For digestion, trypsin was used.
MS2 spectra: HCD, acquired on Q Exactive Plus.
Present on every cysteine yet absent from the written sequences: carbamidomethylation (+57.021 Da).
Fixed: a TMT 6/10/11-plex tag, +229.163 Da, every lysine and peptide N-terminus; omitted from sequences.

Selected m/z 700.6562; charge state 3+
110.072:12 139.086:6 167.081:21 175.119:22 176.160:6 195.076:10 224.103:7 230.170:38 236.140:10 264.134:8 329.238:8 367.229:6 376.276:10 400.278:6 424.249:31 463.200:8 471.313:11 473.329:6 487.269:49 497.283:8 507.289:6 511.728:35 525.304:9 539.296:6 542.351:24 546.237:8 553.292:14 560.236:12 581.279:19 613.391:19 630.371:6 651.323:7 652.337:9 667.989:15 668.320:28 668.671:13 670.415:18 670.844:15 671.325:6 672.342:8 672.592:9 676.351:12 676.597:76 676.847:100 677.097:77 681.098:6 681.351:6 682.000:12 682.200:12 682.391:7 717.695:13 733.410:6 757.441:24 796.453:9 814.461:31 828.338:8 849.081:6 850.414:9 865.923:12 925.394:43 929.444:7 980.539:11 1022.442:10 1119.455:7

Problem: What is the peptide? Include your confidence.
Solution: VAAAAGSGPS[+79.9663]PPCSPGHDR [0.99]

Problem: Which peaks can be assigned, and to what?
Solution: 110.072 is imm. H, 175.119 is y_1, 230.170 is whole tag, 329.238 is b_1, 400.278 is b_2, 463.200 is y_8²⁺, 471.313 is b_3, 511.728 is y_9²⁺, 542.351 is b_4, 546.237 is y_10-H3PO4²⁺, 581.279 is y_5, 613.391 is b_5, 667.989 is parent-H3PO4³⁺, 668.320 is parent-H3PO4³⁺+i, 670.415 is b_6, 757.441 is b_7, 796.453 is b_8-H2O, 814.461 is b_8, 828.338 is y_7, 925.394 is y_8, 980.539 is b_10-H3PO4, 1022.442 is y_9

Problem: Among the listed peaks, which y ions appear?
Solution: y1, y5, y7, y8 and y9.